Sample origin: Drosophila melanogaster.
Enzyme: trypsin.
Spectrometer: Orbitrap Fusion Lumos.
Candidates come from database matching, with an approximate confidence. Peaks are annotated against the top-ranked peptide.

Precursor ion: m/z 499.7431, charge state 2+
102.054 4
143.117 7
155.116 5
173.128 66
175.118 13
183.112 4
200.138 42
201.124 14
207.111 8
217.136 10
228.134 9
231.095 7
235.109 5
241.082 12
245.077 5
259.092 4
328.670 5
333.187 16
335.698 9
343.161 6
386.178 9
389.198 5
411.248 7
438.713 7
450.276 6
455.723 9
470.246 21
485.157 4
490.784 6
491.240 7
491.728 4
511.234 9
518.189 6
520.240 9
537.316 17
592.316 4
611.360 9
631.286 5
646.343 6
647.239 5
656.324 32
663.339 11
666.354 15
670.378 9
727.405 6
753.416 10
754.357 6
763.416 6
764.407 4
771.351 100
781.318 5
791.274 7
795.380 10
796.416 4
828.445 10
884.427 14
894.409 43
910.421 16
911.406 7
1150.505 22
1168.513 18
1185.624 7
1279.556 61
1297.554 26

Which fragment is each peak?
175.118 [y1], 200.138 [a2], 228.134 [b2], 328.670 [y5^2], 333.187 [y3], 343.161 [b3], 386.178 [y6^2], 470.246 [y4], 511.234 [b4-H2O], 656.324 [y5], 771.351 [y6], 884.427 [y7]

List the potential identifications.
NIDWHSAR [confident, 99%]
Probable co-eluting peptide: SLEEEDEESFKR [z=3] - 201.124 [b2], 537.316 [y4], 666.354 [y5], 910.421 [y7], 1168.513 [y9], 1297.554 [y10]